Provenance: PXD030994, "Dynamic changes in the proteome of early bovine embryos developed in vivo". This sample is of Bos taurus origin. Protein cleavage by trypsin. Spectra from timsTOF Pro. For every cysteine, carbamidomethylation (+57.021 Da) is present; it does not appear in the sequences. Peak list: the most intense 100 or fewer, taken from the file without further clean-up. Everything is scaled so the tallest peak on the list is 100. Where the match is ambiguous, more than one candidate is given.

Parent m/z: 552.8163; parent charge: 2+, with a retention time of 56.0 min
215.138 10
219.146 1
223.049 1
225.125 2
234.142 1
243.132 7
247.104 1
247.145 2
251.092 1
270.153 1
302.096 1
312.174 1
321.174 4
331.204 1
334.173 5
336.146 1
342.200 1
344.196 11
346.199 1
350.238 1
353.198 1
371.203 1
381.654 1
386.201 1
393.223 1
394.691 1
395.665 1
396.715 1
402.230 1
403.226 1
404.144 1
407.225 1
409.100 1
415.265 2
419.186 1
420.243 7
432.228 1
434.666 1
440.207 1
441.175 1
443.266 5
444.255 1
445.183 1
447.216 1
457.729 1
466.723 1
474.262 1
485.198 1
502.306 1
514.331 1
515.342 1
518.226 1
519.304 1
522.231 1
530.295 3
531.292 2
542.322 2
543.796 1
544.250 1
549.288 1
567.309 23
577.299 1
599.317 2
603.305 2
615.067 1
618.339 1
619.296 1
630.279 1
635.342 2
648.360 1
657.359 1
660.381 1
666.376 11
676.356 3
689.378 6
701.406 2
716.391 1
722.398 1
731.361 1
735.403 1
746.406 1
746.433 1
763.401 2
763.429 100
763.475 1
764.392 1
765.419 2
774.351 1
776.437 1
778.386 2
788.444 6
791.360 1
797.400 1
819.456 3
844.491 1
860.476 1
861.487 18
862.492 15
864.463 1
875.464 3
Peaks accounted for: 234.142 -> y2 +SK, 321.174 -> y3 +S, 420.243 -> y4 +V, 567.309 -> y5 +F, 666.376 -> y6 +V, 763.429 -> y7 +P, 243.132 -> b2 +EI, 342.200 -> b3 +V, 402.230 -> y4-H2O, 648.360 -> y6-H2O, 746.406 -> y7-NH3, 844.491 -> y8-H2O, 215.138 -> a2, 334.173 -> internal-FVS, 344.196 -> internal-PVF, 530.295 -> internal-PVFVS
Best hit: EIVPVFVSSK
Confidence: 0.99
Next best: none
Modified residues: none; Precursor mass error: -4.2 ppm; Matched intensity: 57%; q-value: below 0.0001; Source protein: Acetyl-CoA acetyltransferase 2 (ACAT2, Q17QI3); Position in protein: 201-210; Precursor neutral mass: 1103.618 Da; Order not shown by the fragments: E1-I2, S9-K10